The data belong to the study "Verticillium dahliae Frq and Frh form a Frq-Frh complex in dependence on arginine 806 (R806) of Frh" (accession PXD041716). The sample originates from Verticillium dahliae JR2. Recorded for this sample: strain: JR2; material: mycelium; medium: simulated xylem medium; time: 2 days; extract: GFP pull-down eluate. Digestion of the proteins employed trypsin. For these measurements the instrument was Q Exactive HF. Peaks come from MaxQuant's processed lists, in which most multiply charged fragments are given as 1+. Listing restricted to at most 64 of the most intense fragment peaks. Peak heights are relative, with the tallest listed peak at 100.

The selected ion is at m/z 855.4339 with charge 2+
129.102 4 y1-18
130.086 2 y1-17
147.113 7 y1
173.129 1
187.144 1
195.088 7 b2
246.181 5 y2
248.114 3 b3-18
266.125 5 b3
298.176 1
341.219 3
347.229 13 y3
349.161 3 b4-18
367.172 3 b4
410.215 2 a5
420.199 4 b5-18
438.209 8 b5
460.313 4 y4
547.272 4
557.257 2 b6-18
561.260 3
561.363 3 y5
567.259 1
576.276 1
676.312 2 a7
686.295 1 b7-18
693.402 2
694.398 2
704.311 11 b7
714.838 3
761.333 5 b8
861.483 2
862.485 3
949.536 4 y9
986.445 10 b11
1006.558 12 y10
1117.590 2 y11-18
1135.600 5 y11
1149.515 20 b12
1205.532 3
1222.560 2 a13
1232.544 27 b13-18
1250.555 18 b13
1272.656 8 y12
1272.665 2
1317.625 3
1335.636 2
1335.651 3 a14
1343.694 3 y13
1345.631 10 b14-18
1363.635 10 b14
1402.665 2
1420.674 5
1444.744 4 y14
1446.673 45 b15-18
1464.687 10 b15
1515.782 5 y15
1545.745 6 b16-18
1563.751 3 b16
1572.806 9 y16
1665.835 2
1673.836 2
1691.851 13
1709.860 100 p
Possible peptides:
#1 HGATAHEGPGAYTITVK (prob. 0.99)
Modifications: none
Molecular formula: C75H116N22O24
Monoisotopic mass: 1708.8533 Da
Share of listed intensity explained: 87%
Precursor neutral mass: 1708.853 Da